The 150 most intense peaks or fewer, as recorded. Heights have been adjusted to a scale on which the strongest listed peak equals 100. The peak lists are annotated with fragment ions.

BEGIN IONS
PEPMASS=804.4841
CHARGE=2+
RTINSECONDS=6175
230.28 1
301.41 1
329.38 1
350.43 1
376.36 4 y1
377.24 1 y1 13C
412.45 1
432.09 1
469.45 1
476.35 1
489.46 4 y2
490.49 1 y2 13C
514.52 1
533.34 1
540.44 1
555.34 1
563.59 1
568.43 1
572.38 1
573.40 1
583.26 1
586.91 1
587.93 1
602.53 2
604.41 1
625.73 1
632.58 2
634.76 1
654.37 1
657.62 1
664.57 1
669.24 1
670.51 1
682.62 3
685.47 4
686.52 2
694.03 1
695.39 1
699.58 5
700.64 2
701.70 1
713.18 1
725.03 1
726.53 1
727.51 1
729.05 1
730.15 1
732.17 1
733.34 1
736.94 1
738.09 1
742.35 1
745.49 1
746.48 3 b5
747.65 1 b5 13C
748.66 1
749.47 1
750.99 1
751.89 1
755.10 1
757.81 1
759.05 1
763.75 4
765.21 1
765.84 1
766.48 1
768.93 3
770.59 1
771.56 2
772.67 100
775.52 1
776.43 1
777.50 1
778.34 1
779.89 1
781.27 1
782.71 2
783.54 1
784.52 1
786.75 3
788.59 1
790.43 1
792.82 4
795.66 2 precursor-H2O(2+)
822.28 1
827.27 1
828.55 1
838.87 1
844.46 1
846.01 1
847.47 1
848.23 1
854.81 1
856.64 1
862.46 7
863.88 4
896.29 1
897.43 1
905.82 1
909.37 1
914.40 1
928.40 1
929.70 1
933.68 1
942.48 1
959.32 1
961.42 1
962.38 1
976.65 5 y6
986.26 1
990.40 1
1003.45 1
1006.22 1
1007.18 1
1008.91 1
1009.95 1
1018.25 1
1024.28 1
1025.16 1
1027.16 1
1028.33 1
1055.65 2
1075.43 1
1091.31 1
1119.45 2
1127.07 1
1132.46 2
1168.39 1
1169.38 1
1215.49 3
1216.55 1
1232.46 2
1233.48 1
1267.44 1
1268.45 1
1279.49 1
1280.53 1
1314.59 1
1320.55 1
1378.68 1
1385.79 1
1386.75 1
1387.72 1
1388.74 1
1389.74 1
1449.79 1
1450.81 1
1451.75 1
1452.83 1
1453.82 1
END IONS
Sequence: (tmt)-VM(ox)GVNPYILK(tmt), 99%
PTMs: a TMT 6/10/11-plex tag on the N-terminus, oxidation on M2 and a TMT 6/10/11-plex tag on K10
Chemical formula: C69[13C]8H128N14[15N]2O18S
Theoretical neutral mass: 1606.9522 Da
Mass error: +0.9 ppm
Cleavages seen: 4 of 9
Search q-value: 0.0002
Source protein: Ubiquinol-cytochrome c reductase complex assembly factor 1 (UQCC1, Q9NVA1)
Location: 189-198
Organism: Homo sapiens
Observed mass: 1606.954 Da

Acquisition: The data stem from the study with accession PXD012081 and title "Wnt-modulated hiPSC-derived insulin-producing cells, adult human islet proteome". The sample derives from Homo sapiens. Experimental condition: run type: fraction series; material: hiPSC-derived pancreatic endocrine cells and adult pancreatic islets (mixed in TMT pool); extract: basic pH reversed-phase peptide fraction. The proteins were cleaved with trypsin. Fragmentation by CID; spectra measured on Orbitrap Fusion. Expect fragment mass errors of up to 0.5 m/z.